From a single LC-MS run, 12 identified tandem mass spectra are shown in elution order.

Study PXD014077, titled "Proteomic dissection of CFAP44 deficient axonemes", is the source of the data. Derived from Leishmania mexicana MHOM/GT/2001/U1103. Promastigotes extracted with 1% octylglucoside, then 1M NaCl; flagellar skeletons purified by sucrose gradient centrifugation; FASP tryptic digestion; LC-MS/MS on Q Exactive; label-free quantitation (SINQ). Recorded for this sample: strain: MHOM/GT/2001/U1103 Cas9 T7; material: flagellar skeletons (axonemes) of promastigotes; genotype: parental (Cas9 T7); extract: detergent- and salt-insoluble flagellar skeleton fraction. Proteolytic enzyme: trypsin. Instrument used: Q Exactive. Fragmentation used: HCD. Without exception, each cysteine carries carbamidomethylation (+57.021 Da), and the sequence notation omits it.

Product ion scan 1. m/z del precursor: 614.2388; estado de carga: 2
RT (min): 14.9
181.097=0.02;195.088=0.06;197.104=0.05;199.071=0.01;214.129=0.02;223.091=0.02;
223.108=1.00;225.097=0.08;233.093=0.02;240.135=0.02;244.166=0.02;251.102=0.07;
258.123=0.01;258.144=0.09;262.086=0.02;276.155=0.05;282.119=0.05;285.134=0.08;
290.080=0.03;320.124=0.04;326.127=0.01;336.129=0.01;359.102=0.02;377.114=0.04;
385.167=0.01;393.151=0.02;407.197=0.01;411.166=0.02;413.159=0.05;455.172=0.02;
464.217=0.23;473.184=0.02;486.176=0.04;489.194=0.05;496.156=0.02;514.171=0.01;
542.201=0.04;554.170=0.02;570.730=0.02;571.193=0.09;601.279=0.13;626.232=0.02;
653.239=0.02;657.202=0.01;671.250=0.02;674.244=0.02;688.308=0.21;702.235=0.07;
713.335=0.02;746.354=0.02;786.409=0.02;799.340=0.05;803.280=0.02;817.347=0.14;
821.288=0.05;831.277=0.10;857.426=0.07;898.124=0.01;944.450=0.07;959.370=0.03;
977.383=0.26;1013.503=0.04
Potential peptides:
- SYCESHGMEK [0.90]
Molecular formula: C49H74N14O19S2 | Theoretical neutral mass: 1226.4696 Da | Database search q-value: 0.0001 | Taxon: Leishmania mexicana | Observed mass: 1226.463 Da
Interpreted peaks:
y2	276.155
y3	407.197
y4	464.217
y5	601.279
y6	688.308
y7	817.347
y8	977.383
y8^2+	489.194
y9^2+	570.730
b2	251.102
b7	821.288
y2-H2O	258.144
y7-H2O	799.340
y8-H2O	959.370
b2-H2O	233.093
b7-H2O	803.280
a2	223.108
int HG	195.088
int SH-CO	197.104
int SH	225.097
int CE-CO	262.086
int SHG	282.119
int CE	290.080
int HGM	326.127
int CES-H2O	359.102
int CES	377.114
int ESHG	411.166
int SHGM	413.159
int HGME	455.172
int CESH	514.171

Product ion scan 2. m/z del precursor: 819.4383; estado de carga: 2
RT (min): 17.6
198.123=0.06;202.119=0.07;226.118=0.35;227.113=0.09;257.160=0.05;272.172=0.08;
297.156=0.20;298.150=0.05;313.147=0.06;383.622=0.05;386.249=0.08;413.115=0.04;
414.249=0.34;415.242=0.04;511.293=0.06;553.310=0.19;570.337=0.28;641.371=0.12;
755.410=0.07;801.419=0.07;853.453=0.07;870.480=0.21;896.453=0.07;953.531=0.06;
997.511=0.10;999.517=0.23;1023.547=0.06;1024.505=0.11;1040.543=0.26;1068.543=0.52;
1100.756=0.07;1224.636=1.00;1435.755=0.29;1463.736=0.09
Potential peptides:
- VASRPQEQTAPQAVR [0.99]
Molecular formula: C68H116N24O23 | Theoretical neutral mass: 1636.8645 Da | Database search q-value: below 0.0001 | Taxon: Leishmania mexicana | Observed mass: 1636.862 Da
Interpreted peaks:
y5	570.337
y6	641.371
y8	870.480
y9	999.517
y11	1224.636
b4	414.249
b5	511.293
b8	896.453
b9	997.511
b10	1068.543
b14	1463.736
y2-NH3	257.160
y5-NH3	553.310
y8-NH3	853.453
a4	386.249
a10	1040.543
a14	1435.755
int PQ-CO	198.123
int PQ	226.118
int APQ	297.156

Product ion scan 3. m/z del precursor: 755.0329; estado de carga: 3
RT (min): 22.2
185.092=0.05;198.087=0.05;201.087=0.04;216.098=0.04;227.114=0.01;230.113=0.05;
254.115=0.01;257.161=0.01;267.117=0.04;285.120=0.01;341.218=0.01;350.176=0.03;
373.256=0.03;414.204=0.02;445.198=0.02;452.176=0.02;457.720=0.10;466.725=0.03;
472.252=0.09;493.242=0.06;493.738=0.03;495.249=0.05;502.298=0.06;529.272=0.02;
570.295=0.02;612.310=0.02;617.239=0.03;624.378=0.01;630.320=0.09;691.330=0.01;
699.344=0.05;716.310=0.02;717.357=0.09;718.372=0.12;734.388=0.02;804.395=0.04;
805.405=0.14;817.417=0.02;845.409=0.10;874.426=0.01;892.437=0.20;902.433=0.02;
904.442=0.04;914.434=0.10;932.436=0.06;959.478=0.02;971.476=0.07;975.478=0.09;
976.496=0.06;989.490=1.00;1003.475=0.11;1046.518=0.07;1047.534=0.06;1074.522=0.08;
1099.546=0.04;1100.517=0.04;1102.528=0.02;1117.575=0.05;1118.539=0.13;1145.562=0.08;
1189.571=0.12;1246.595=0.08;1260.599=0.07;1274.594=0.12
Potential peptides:
- SRVEGTSQSAAAEPSSSEEVVR [0.99]
Molecular formula: C90H151N29O39 | Theoretical neutral mass: 2262.0724 Da | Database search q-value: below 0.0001 | Taxon: Leishmania mexicana | Observed mass: 2262.077 Da
Interpreted peaks:
y3	373.256
y4	502.298
y6	718.372
y7	805.405
y8	892.437
y9	989.490
y9^2+	495.249
y10	1118.539
y11	1189.571
y12	1260.599
b4	472.252
b5	529.272
b6	630.320
b7	717.357
b8	845.409
b9	932.436
b9^2+	466.725
b10	1003.475
b11	1074.522
b12	1145.562
b13	1274.594
y2-NH3	257.161
y8-H2O	874.426
y9-H2O	971.476
y10-H2O	1100.517
b2-NH3	227.114
b6-H2O	612.310
b7-H2O	699.344
b7-H2O^2+	350.176
b8-H2O^2+	414.204
b9-H2O	914.434
b9-H2O^2+	457.720
b10-H2O^2+	493.242
a8	817.417
a9	904.442
a10	975.478
a11	1046.518
a13	1246.595
int PS	185.092
int SQ-H2O	198.087
int AE	201.087
int SQ	216.098
int SAA	230.113
int PSSSEE	617.239

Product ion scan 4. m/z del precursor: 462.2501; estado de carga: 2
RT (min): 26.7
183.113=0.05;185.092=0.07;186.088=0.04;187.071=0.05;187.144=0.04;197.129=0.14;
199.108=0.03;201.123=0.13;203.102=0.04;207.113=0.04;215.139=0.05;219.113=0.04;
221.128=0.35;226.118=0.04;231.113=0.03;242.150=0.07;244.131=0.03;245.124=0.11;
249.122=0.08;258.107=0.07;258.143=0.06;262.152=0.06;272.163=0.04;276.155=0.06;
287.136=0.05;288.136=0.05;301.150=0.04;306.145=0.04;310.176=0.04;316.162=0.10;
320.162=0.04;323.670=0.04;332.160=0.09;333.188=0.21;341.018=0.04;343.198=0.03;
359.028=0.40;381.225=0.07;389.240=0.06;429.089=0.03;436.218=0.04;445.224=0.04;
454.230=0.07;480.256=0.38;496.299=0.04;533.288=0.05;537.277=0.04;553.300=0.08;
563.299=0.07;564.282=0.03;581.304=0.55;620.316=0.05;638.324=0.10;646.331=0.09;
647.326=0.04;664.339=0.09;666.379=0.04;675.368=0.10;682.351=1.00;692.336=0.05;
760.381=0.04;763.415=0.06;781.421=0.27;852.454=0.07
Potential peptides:
- AAVTTFASR [0.99]
Molecular formula: C40H66N12O13 | Theoretical neutral mass: 922.4872 Da | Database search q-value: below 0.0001 | Taxon: Leishmania mexicana | Observed mass: 922.486 Da
Interpreted peaks:
y2	262.152
y3	333.188
y4	480.256
y5	581.304
y6	682.351
y7	781.421
y8	852.454
b3	242.150
b4	343.198
y2-NH3	245.124
y3-NH3	316.162
y5-H2O	563.299
y5-NH3	564.282
y6-H2O	664.339
y7-H2O	763.415
int VT-H2O	183.113
int TT-H2O	185.092
int VT	201.123
int TT	203.102
int FA	219.113
int TF-CO	221.128
int TF-H2O	231.113
int TF	249.122
int FAS-H2O	288.136
int FAS	306.145
int TFA	320.162

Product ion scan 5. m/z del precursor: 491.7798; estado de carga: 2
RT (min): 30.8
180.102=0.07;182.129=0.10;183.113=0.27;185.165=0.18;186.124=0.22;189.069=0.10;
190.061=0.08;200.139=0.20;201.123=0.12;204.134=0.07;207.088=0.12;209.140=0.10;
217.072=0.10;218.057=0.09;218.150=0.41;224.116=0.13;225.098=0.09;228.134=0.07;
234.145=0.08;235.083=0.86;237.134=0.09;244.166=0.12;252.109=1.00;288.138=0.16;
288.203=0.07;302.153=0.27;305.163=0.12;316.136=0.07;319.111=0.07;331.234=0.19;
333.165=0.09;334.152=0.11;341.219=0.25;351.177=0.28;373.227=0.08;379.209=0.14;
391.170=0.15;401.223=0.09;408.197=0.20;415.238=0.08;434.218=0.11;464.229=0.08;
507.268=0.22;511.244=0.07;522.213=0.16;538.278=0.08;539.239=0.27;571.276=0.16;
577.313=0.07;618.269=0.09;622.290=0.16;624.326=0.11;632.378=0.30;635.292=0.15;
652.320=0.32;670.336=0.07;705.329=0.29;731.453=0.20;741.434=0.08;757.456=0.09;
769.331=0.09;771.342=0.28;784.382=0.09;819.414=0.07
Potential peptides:
- NHVGMLLAK [0.99]
Molecular formula: C43H75N13O11S | Theoretical neutral mass: 981.5430 Da | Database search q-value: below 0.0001 | Taxon: Leishmania mexicana | Observed mass: 981.545 Da
Interpreted peaks:
y2	218.150
y3	331.234
y6	632.378
y7	731.453
b2	252.109
b3	351.177
b4	408.197
b5	539.239
b6	652.320
y2-H2O	200.139
y2-NH3	201.123
b2-NH3	235.083
b3-H2O	333.165
b3-NH3	334.152
b4-NH3	391.170
b5-NH3	522.213
b6-NH3	635.292
b8-NH3	819.414
a2	224.116
a5	511.244
a6	624.326
int GM	189.069
int HV-CO	209.140
int HV	237.134
int VGM	288.138
int GML	302.153
int VGML	401.223
int GMLL	415.238

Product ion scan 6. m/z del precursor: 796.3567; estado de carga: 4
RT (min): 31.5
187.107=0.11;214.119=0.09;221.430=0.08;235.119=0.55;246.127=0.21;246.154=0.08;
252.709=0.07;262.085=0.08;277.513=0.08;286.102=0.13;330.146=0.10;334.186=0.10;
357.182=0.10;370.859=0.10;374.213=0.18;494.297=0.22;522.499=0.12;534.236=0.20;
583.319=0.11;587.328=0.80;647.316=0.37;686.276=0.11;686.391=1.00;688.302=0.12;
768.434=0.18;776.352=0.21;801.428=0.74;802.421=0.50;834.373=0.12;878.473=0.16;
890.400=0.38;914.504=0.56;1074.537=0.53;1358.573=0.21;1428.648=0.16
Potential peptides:
- TREM(ox)IENCENQPHVCGHCLDVNVQAR [0.90]
Molecular formula: C126H204N44O45S4 | Theoretical neutral mass: 3181.3910 Da | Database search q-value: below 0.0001 | Taxon: Leishmania mexicana | Observed mass: 3181.398 Da
Interpreted peaks:
y2	246.154
y3	374.213
y5	587.328
y6	686.391
y7	801.428
y8	914.504
y9	1074.537
y12	1428.648
b4	534.236
b5	647.316
b6	776.352
b7	890.400
y3-NH3	357.182
b5-CH4SO	583.319
int VN	214.119
int PH	235.119
int PHV	334.186

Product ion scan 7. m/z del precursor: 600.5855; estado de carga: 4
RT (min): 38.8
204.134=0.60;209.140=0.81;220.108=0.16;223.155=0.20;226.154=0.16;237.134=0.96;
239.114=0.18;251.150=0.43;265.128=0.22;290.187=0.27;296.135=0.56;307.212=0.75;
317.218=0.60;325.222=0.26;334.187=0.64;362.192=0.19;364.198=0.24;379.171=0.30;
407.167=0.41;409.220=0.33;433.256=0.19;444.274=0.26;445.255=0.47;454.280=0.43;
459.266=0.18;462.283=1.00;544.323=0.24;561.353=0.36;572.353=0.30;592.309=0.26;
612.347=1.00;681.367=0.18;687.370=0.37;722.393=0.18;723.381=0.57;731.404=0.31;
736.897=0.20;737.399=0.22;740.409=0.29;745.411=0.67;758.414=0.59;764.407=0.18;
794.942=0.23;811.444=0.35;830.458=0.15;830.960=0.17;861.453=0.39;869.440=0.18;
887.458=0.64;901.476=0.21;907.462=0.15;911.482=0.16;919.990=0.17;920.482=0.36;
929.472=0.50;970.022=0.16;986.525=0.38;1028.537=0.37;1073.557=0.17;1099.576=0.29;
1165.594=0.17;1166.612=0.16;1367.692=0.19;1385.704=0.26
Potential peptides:
- KPVHVSSGDLLRAEVAQGTHLGK [0.99]
Molecular formula: C104H175N33O32 | Theoretical neutral mass: 2398.3081 Da | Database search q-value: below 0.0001 | Taxon: Leishmania mexicana | Observed mass: 2398.313 Da
Interpreted peaks:
y2	204.134
y3	317.218
y4	454.280
y6	612.347
y7	740.409
y8	811.444
y18^2+	919.990
b2	226.154
b3	325.222
b4	462.283
b5	561.353
b9	907.462
b14^2+	745.411
b15^2+	794.942
b16^2+	830.458
y7-H2O	722.393
y7-NH3	723.381
y7-NH3^2+	362.192
y18-NH3^2+	911.482
b3-H2O	307.212
b4-H2O	444.274
b4-NH3	445.255
b5-NH3	544.323
b14-NH3^2+	736.897
int VH-CO	209.140
int HL-CO	223.155
int VH	237.134
int TH	239.114
int HL	251.150
int GTH	296.135
int PVH	334.187
int GTHL	409.220
int PVHV	433.256
b14-NH3^2+ M+1	737.399
b16^2+ M+1	830.960

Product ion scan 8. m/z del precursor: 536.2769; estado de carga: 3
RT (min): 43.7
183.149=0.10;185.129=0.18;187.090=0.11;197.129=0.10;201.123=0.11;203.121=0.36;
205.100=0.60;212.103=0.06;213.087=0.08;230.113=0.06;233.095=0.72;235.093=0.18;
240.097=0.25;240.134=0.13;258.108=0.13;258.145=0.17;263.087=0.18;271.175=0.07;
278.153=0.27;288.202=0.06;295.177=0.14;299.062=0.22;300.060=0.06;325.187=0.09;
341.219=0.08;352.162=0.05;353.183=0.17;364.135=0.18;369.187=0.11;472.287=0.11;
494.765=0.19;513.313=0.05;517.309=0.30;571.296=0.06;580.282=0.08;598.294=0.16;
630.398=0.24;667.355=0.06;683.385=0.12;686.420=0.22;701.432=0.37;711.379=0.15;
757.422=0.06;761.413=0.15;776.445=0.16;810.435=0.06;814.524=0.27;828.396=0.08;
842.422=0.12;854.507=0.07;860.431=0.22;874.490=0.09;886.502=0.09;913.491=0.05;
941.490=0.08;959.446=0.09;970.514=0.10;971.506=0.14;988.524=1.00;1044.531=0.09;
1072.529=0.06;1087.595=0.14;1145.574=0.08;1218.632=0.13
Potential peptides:
- GVTMMVPDRQTIMK [0.90]
Molecular formula: C67H119N19O20S3 | Theoretical neutral mass: 1605.8041 Da | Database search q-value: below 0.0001 | Taxon: Leishmania mexicana | Observed mass: 1605.809 Da
Interpreted peaks:
y2	278.153
y6	776.445
y8	988.524
y8^2+	494.765
y9	1087.595
y10	1218.632
b3	258.145
y8-H2O	970.514
y8-NH3	971.506
b3-H2O	240.134
int TMM	364.135
int PDR	369.187
int PDRQT	598.294
int PDRQTI	711.379

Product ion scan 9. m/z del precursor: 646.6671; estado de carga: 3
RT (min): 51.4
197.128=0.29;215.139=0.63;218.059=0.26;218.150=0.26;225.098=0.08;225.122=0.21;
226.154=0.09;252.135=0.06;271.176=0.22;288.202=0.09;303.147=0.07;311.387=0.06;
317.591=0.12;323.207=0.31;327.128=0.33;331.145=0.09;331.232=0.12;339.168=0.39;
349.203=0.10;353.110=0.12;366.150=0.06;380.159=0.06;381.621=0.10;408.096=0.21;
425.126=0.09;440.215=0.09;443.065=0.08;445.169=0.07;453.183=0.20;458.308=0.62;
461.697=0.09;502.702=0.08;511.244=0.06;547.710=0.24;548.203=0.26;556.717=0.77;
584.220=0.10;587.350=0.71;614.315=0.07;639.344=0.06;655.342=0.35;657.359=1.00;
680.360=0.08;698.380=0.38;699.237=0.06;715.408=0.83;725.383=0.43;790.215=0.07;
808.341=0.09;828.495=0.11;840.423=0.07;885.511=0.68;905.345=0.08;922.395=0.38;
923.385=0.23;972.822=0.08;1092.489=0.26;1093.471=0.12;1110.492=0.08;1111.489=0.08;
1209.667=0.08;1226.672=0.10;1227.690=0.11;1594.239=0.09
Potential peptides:
- ELNMSHNNLGLQEGLLR [0.90]
Molecular formula: C81H136N26O27S | Theoretical neutral mass: 1936.9789 Da | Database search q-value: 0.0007 | Taxon: Leishmania mexicana | Observed mass: 1936.979 Da
Interpreted peaks:
y2	288.202
y4	458.308
y5	587.350
y6	715.408
y7	828.495
y8	885.511
y11	1226.672
b10	1110.492
y2-NH3	271.176
y6-NH3	698.380
y6-H2O^2+	349.203
y11-NH3	1209.667
b2-H2O	225.122
b3-H2O	339.168
b7-H2O	808.341
b8-H2O	922.395
b8-H2O^2+	461.697
b10-H2O	1092.489
b10-NH3	1093.471
a2	215.139
int SH	225.098
int HNN	366.150
int SHNN	453.183
b10 M+1	1111.489

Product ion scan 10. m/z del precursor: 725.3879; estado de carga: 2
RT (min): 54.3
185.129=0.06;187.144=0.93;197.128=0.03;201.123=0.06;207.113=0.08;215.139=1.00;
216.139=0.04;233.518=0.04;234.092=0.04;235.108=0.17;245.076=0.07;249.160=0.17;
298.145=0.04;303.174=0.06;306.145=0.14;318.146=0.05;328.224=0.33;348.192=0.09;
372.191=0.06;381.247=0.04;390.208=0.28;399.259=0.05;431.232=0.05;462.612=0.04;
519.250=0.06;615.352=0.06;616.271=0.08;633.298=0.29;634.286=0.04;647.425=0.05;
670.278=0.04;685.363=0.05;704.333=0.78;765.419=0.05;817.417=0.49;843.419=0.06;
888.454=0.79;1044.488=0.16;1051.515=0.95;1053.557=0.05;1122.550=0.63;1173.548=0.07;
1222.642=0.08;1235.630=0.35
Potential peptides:
- TLLAYAIANESGAR [0.99]
Molecular formula: C63H104N18O21 | Theoretical neutral mass: 1448.7623 Da | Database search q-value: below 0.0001 | Taxon: Leishmania mexicana | Observed mass: 1448.761 Da
Interpreted peaks:
y3	303.174
y4	390.208
y5	519.250
y6	633.298
y7	704.333
y8	817.417
y9	888.454
y10	1051.515
y11	1122.550
y12	1235.630
b2	215.139
b3	328.224
b4	399.259
y6-NH3	616.271
b2-H2O	197.128
b4-H2O	381.247
b6-H2O	615.352
a2	187.144
int LA	185.129
int AY-CO	207.113
int AY	235.108
int AYA	306.145
int LAY	348.192
b2 M+1	216.139

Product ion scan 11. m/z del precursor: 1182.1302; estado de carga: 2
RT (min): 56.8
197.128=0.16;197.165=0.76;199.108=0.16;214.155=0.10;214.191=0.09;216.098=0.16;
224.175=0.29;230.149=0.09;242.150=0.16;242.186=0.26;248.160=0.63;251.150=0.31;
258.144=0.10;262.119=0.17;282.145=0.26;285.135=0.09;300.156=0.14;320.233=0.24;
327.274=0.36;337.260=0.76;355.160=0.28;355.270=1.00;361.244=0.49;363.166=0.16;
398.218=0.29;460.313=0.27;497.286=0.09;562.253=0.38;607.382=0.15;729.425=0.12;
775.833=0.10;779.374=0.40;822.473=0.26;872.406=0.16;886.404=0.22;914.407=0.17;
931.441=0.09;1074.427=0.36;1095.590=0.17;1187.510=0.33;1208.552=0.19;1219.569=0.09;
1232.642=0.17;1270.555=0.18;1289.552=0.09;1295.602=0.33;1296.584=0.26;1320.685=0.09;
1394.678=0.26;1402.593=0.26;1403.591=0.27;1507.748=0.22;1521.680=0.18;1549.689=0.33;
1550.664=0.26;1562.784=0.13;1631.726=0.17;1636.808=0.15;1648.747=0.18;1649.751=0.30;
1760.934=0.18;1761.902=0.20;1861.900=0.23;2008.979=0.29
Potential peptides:
- KLIPTTFDQSHCITNFVLTK [0.99]
Molecular formula: C107H171N27O31S | Theoretical neutral mass: 2362.2355 Da | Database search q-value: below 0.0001 | Taxon: Leishmania mexicana | Observed mass: 2362.246 Da
Interpreted peaks:
y2	248.160
y3	361.244
y4	460.313
y5	607.382
y7	822.473
y9	1095.590
y10	1232.642
y17	2008.979
b2	242.186
b3	355.270
y2-H2O	230.149
b2-H2O	224.175
b3-H2O	337.260
a2	214.191
a3	327.274
int PTT-H2O	282.145
int PTT	300.156
int TNF	363.166
int PTTFD	562.253

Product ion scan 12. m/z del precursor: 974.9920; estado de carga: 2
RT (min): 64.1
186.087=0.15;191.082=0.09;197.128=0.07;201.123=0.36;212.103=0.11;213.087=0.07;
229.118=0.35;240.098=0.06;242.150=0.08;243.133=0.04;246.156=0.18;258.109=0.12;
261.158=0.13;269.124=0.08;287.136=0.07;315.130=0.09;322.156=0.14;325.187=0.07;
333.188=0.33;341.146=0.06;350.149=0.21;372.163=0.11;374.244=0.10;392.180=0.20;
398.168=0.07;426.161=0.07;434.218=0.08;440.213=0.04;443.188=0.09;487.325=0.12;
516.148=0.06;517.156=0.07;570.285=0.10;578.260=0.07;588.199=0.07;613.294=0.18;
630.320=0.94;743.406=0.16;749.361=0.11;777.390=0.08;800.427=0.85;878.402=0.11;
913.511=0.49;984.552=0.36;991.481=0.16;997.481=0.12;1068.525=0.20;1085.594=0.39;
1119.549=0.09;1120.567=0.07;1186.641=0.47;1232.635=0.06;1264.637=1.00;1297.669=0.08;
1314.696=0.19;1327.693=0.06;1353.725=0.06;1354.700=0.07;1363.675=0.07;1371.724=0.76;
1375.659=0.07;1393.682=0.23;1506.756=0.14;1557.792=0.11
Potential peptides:
- DIYWGQTTALGLPAEGTR [0.99]
Molecular formula: C87H133N23O28 | Theoretical neutral mass: 1947.9690 Da | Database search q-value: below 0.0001 | Taxon: Leishmania mexicana | Observed mass: 1947.969 Da
Interpreted peaks:
y3	333.188
y6	630.320
y7	743.406
y8	800.427
y9	913.511
y10	984.552
y11	1085.594
y12	1186.641
y13	1314.696
y14	1371.724
y15	1557.792
b2	229.118
b3	392.180
b4	578.260
y6-NH3	613.294
y13-NH3	1297.669
y14-H2O	1353.725
y14-NH3	1354.700
a2	201.123
int GQ	186.087
int AEG-H2O	240.098
int ALG	242.150
int AEG	258.109
int GQT-H2O	269.124
int GQT	287.136
int YW-CO	322.156
int YW	350.149
int WGQ	372.163